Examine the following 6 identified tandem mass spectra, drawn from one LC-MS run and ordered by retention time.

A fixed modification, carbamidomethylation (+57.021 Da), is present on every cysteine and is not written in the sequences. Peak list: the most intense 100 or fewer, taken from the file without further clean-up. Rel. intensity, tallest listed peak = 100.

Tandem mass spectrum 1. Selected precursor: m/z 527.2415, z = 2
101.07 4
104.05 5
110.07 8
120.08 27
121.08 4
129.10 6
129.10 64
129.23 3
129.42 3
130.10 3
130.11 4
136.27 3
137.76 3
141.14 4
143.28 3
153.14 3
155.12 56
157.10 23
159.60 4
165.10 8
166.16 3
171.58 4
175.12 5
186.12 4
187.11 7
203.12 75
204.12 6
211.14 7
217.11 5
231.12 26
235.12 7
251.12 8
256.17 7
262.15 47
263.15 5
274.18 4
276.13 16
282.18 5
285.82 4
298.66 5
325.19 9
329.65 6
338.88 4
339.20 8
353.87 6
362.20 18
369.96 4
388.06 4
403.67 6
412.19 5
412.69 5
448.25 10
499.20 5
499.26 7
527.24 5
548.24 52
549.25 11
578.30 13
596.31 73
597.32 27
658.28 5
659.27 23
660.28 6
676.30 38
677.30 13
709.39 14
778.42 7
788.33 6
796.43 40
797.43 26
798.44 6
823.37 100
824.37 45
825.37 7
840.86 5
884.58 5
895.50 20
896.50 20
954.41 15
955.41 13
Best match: VMFQGNDSR
Est. probability: 99%
Formula: C43H68N14O15S
Precursor error: -2.4 ppm
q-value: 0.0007
From protein: Glucosamine-6-phosphate deaminase (nagB, A5FB65)
Position in protein: 626-634
Protein's organism: Flavobacterium johnsoniae
Measured neutral mass: 1052.468 Da
Peak annotations: immonium Q = 101.07, immonium M = 104.05, immonium F = 120.08, immonium F M+1 = 121.08, y1 = 175.12, a2 = 203.12, a2 M+1 = 204.12, b2 = 231.12, y2 = 262.15, y2 M+1 = 263.15, FQ internal = 276.13, y6-H2O++ = 329.65, y7-NH3++ = 403.67, y7++ = 412.19, y7++ M+1 = 412.69, precursor++ = 527.24, y5 = 548.24, y5 M+1 = 549.25, y6-H2O = 658.28, y6-NH3 = 659.27, y6-NH3 M+1 = 660.28, y6 = 676.30, y6 M+1 = 677.30, y7 = 823.37, y7 M+1 = 824.37, y7 M+2 = 825.37, y8 = 954.41, y8 M+1 = 955.41

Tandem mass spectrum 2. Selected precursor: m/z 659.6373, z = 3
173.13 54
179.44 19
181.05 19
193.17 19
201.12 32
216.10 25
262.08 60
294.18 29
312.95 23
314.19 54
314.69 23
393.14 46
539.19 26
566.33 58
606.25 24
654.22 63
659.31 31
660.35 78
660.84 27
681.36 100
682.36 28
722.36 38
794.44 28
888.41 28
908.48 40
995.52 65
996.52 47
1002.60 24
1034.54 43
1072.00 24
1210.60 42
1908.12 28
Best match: TCNYDLSQSNIDSGKFK
Est. probability: 99%
Formula: C83H129N23O31S
Precursor error: -2.3 ppm
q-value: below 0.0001
From protein: UvrABC system protein C (uvrC, A5FM03)
Position in protein: 152-168
Protein's organism: Flavobacterium johnsoniae
Measured neutral mass: 1975.890 Da
Peak annotations: LS-CO internal = 173.13, LS internal = 201.12, SQ internal = 216.10, b2 = 262.08, y2 = 294.18, NYD internal = 393.14, b4 = 539.19, y5 = 566.33, b5 = 654.22, y6 = 681.36, y6 M+1 = 682.36, y7 = 794.44, y8 = 908.48, y9 = 995.52, y9 M+1 = 996.52, y11 = 1210.60

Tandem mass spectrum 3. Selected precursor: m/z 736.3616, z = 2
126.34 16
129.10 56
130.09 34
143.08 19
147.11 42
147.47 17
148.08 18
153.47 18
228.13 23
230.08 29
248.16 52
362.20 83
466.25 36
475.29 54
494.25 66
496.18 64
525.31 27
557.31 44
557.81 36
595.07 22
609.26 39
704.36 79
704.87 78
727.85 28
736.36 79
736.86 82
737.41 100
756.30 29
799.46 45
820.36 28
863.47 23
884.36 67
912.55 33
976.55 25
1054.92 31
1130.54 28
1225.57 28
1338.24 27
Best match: DNEHLM[+15.9949]QLLNTK
Est. probability: 99%
Formula: C61H102N18O22S
Precursor error: -3.4 ppm
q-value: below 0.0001
From protein: Transcriptional regulator, AsnC family (Fjoh_0557, A5FMH0)
Position in protein: 119-130
Protein's organism: Flavobacterium johnsoniae
Measured neutral mass: 1470.709 Da
Peak annotations: y1-H2O = 129.10, y1-NH3 = 130.09, y1 = 147.11, LN internal = 228.13, b2 = 230.08, y2 = 248.16, y3 = 362.20, y4 = 475.29, b4 = 496.18, y9-CH4SO++ = 525.31, y9++ = 557.31, y9++ M+1 = 557.81, b5 = 609.26, precursor-CH4SO++ = 704.36, precursor-CH4SO++ M+1 = 704.87, precursor-NH3++ = 727.85, precursor++ = 736.36, precursor++ M+1 = 736.86, b6 = 756.30, b7-CH4SO = 820.36, y7 = 863.47, b7 = 884.36, y8-CH4SO = 912.55, y8 = 976.55

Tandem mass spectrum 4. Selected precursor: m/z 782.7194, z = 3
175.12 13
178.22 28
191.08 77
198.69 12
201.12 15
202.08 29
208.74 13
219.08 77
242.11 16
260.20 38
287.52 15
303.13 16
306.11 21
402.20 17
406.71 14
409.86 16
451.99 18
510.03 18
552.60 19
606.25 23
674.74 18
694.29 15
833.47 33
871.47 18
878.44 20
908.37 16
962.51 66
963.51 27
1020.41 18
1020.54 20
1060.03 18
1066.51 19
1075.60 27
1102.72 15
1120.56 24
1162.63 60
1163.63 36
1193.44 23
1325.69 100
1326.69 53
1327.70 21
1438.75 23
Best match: M[+15.9949]ASSNVTSNIYSIETTQKDLK
Est. probability: 99%
Formula: C98H164N26O38S
Precursor error: -2.4 ppm
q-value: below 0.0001
From protein: Permease YjgP/YjgQ family protein (Fjoh_2110, A5FI33)
Position in protein: 336-356
Protein's organism: Flavobacterium johnsoniae
Measured neutral mass: 2345.136 Da
Peak annotations: a2 = 191.08, VT internal = 201.12, SN internal = 202.08, b2 = 219.08, b3-CH4SO = 242.11, y2 = 260.20, TSN internal = 303.13, b3 = 306.11, SNVT internal = 402.20, b6 = 606.25, y7 = 833.47, b9 = 908.37, y8 = 962.51, y8 M+1 = 963.51, y9 = 1075.60, y10 = 1162.63, y10 M+1 = 1163.63, y11 = 1325.69, y11 M+1 = 1326.69, y11 M+2 = 1327.70, y12 = 1438.75

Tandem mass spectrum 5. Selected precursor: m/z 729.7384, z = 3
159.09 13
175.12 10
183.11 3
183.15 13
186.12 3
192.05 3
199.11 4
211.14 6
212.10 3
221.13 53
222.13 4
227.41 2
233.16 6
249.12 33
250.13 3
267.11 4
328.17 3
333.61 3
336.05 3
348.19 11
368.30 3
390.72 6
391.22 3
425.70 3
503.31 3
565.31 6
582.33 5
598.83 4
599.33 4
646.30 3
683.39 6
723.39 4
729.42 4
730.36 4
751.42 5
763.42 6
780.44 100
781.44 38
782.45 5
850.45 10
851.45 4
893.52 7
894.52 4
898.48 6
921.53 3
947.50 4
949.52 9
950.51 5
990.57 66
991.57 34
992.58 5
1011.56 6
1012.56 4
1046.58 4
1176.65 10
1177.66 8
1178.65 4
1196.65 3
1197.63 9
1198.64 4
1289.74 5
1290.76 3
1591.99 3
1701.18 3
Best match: TFVVGKHELWPIPTFFIR
Est. probability: 99%
Formula: C109H159N25O23
Precursor error: -4.9 ppm
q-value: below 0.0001
From protein: RagB/SusD domain protein (Fjoh_3524, A5FE35)
Position in protein: 457-474
Protein's organism: Flavobacterium johnsoniae
Measured neutral mass: 2186.193 Da
Peak annotations: immonium W = 159.09, y1 = 175.12, PI-CO internal = 183.15, GK internal = 186.12, PT internal = 199.11, PI internal = 211.14, a2 = 221.13, a2 M+1 = 222.13, b2 = 249.12, b2 M+1 = 250.13, HE internal = 267.11, b3 = 348.19, y6++ = 390.72, y6++ M+1 = 391.22, y4-NH3 = 565.31, y4 = 582.33, y5 = 683.39, b7-H2O = 751.42, y6 = 780.44, y6 M+1 = 781.44, y6 M+2 = 782.45, y7 = 893.52, y7 M+1 = 894.52, b8 = 898.48, b16++ = 950.51, y8 = 990.57, y8 M+1 = 991.57, y8 M+2 = 992.58, b9 = 1011.56, b9 M+1 = 1012.56, y9 = 1176.65, y9 M+1 = 1177.66, y9 M+2 = 1178.65, b10 = 1197.63, b10 M+1 = 1198.64, y10 = 1289.74

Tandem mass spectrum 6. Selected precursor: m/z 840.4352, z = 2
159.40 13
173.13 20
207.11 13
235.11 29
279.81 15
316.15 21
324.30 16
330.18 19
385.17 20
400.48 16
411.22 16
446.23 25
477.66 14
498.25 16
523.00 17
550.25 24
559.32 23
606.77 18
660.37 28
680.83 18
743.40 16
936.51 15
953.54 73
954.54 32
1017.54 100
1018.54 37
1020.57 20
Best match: FSLSDLPIM[+15.9949]TLGANGK
Est. probability: 90%
Formula: C74H122N18O24S
Precursor error: -2.5 ppm
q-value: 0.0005
From protein: Acriflavin resistance protein (Fjoh_1268, A5FKH7)
Position in protein: 131-146
Protein's organism: Flavobacterium johnsoniae
Measured neutral mass: 1678.856 Da
Peak annotations: a2 = 207.11, b2 = 235.11, LSD internal = 316.15, b3-H2O = 330.18, y5 = 446.23, b5 = 550.25, y6 = 559.32, y7 = 660.37, y8-CH4SO = 743.40, y10-CH4SO = 953.54, y10-CH4SO M+1 = 954.54, y10 = 1017.54, y10 M+1 = 1018.54

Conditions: Organism of origin: Flavobacterium johnsoniae UW101. Sample details: strain: UW101; extract: SDS-PAGE gel bands, trypsin digest. The digest was prepared with trypsin. Instrument for these spectra: Orbitrap Fusion Lumos.